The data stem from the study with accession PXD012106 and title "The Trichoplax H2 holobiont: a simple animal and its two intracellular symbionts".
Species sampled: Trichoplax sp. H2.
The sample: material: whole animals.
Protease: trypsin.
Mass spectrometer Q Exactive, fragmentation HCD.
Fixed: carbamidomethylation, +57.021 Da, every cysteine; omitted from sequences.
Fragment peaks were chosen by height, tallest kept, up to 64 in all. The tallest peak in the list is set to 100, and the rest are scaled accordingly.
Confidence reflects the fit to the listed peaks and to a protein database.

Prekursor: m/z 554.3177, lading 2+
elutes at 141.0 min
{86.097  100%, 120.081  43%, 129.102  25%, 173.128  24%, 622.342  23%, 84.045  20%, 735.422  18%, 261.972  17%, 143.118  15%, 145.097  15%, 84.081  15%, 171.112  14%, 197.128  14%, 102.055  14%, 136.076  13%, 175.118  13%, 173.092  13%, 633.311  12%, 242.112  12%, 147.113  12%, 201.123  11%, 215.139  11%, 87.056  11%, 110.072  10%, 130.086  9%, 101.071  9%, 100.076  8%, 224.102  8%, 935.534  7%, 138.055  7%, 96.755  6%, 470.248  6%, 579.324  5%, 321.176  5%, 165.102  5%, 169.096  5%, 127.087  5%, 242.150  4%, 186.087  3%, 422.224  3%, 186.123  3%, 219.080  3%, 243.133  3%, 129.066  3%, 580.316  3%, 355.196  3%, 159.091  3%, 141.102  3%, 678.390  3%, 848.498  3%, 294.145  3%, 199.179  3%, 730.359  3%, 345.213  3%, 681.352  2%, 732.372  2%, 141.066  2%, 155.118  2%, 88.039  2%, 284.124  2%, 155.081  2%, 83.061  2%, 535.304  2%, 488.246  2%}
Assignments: 84.081 -> Imm-K-17, 86.097 -> Imm-L/I, 129.102 -> y1-18, 130.086 -> y1-17, 145.097 -> a2, 147.113 -> y1, 155.081 -> b2-18, 173.092 -> b2, 242.112 -> b3-18, 321.176 -> y3, 355.196 -> b4-18, 422.224 -> y4, 535.304 -> y5, 622.342 -> y6, 735.422 -> y7, 848.498 -> y8, 935.534 -> y9
Peptide candidates:
1. ATSLISLTSSK 0.99
Precursor error: +2.3 ppm
Intensity explained: 42%
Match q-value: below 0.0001
Protein match: Nucleoporin Nup133/Nup155-like C-terminal domain-containing protein (TRIADDRAFT_52740, B3RK73)
Residues: 414-424